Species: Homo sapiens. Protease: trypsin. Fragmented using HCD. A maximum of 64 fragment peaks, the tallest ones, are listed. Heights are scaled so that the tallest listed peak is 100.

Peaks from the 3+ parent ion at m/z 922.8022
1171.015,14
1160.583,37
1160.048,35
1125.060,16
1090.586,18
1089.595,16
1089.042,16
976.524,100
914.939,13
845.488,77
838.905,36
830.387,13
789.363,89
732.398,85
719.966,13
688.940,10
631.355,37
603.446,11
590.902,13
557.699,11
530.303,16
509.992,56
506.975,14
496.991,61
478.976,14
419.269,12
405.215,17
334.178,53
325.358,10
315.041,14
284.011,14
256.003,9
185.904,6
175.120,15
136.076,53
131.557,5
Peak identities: y1 at 175.12, y4 at 530.30, y5 at 631.36, y6 at 732.40, y7 at 845.49, y8 at 976.52, y19^2 at 1089.04, b3 at 334.18, b15^2 at 789.36, b16^2 at 838.91, b16-17^2 at 830.39, int GYLA at 405.22, Imm-Y at 136.08
Candidates:
1. IGYLAASQSFHEGTDVIMLTTNQIR selected as M+1	probable, 90%
Modified residues: none | Elemental formula: C121H193N33O39S | Calculated monoisotopic mass: 2764.3854 Da | Matched intensity: 59% | Backbone bonds with an ion: 10 of 24 | Protein match: AP-3 complex subunit delta-1 (AP3D1, O14617) | Protein positions: 93-117 | Neutral mass: 2765.385 Da (M+1 peak) | Residues whose order the peaks leave open: I1-Y3, L4-A6, S7-D15, N22-I24